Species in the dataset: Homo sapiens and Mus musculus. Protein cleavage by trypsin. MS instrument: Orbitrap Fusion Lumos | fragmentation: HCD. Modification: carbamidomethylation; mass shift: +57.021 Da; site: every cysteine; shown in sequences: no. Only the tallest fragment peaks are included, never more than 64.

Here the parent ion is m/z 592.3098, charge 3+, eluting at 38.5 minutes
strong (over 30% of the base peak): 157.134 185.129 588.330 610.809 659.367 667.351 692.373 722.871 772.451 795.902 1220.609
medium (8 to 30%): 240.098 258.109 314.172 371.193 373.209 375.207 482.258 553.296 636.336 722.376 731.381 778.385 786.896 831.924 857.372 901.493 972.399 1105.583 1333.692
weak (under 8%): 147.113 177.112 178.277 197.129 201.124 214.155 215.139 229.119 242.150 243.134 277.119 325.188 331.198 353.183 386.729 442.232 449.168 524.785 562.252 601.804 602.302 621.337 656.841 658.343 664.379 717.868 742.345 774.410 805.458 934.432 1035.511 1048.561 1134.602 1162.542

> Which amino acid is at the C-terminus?
The residue is lysine (K).

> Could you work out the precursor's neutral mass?
1773.908 Da, the result of (m/z minus 1.00728) times 3.

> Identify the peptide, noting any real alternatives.
ALEQLN(deam)GFELAGRPMK
How sure: very high

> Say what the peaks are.
| m/z | ion |
|---|---|
| 157.134 | a2 |
| 610.809 | y11++ |
| 667.351 | y12++ |
| 795.902 | y14++ |
| 659.367 | y6 |
| 722.871 | y13-NH3++ |
| 185.129 | b2 |
| 1220.609 | y11 |
| 772.451 | y7 |
| 588.330 | y5 |
| 240.098 | int(EQ-H2O) |
| 786.896 | y14-H2O++ |
| 731.381 | y13++ |
| 553.296 | y10++ |
| 258.109 | int(EQ) |
| 901.493 | y8 |
| 722.376 | y13-H2O++ |
| 1105.583 | y10 |
| 375.207 | y3 |
| 1333.692 | y12 |
| 314.172 | b3 |
| 371.193 | int(LEQ) |
| 353.183 | int(LEQ-H2O) |
| 449.168 | int(N(deam)GFE) |
| 1048.561 | y9 |
| 524.785 | y9++ |
| 442.232 | b4 |
| 147.113 | y1 |
| 243.134 | int(LE) |
| 229.119 | int(LN(deam)) |
| 214.155 | int(QL-CO) |
| 215.139 | int(LE-CO) |
| 658.343 | y12-H2O++ |
| 602.302 | y11-NH3++ |
| 386.729 | y7++ |
| 601.804 | y11-H2O++ |
| 201.124 | int(LN(deam)-CO) |
| 277.119 | int(FE) |
| 242.150 | int(QL) |

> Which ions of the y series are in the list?
y1, y3, y5, y6, y7, y8, y9, y10, y11, y12, y13 and y14.

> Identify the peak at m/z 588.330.
For m/z 588.330, the assignment is y5: the last 5 residues (GRPMK), charge 1+.

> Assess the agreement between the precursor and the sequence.
The theoretical value, m/z 592.3101, yields a relative error of -0.4 ppm.